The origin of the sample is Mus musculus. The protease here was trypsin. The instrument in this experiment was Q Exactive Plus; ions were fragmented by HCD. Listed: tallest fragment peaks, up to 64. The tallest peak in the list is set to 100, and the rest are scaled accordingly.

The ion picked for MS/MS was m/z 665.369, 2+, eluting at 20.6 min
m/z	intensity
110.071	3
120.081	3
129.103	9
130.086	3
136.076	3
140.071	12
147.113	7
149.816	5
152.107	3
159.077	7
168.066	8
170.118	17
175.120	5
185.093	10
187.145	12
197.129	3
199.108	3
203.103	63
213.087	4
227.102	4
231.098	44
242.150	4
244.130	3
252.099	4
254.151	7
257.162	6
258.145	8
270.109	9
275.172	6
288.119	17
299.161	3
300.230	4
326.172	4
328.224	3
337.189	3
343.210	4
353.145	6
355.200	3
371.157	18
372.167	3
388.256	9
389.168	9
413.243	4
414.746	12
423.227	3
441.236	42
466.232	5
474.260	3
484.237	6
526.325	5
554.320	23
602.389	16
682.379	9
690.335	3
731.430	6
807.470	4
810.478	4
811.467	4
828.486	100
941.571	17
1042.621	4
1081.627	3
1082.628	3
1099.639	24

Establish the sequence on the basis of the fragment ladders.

The 2+ precursor at m/z 665.369 corresponds to a neutral mass of 1328.723 Da.

For the y series, read from the C-terminus and start from water plus a proton (19.018):
y1 147.113: +128.095 = K
y2 275.172: +128.059 = Q
y3 388.256: +113.084 = L/I
y(n) 602.389: +214.133 = a gap consistent with L/I + T
y(n) 731.430: +129.041 = E
y(n) 828.486: +97.056 = P
y(n) 941.571: +113.085 = L/I
y(n) 1042.621: +101.050 = T
y(n) 1099.639: +57.018 = G
From: last y ion; to: whole peptide (MH+); difference: 230.09 = a gap consistent with E + T, or M + V

From a start of one proton (1.007), the b ions read from the N-terminal end:
b2 231.098: +230.091 = a gap consistent with E + T, or M + V
b3 288.119: +57.021 = G
b4 389.168: +101.049 = T

That gives <230.091>GTLPE<214.133>LQK; these steps do not settle the rest. Mass does not tell L from I, so L stands for either.

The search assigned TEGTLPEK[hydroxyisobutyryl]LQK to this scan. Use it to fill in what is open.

Gap 230.091 -> TE (230.090)
Gap 214.133 -> K[hydroxyisobutyryl] (214.132)
Whole peptide: calculated 1328.719 Da, measured 1328.723.

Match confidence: good
Ion assignments: 129.103 [y1-H2O], 130.086 [y1-NH3], 147.113 [y1], 159.077 [internal GT], 199.108 [internal PE-CO], 203.103 [a2], 213.087 [b2-H2O], 227.102 [internal PE], 231.098 [b2], 242.150 [internal LQ], 257.162 [y2-H2O], 258.145 [y2-NH3], 270.109 [b3-H2O], 275.172 [y2], 288.119 [b3], 300.230 [internal K[hydroxyisobutyryl]L-CO], 328.224 [internal K[hydroxyisobutyryl]L], 371.157 [b4-H2O], 388.256 [y3], 389.168 [b4], 414.746 [y6²⁺], 423.227 [internal PEK[hydroxyisobutyryl]-H2O], 441.236 [internal PEK[hydroxyisobutyryl]], 484.237 [b5-H2O], 554.320 [internal LPEK[hydroxyisobutyryl]], 602.389 [y4], 682.379 [internal PEK[hydroxyisobutyryl]LQ], 731.430 [y5], 810.478 [y6-H2O], 828.486 [y6], 941.571 [y7], 1042.621 [y8], 1081.627 [y9-H2O], 1082.628 [y9-H2O isotope], 1099.639 [y9]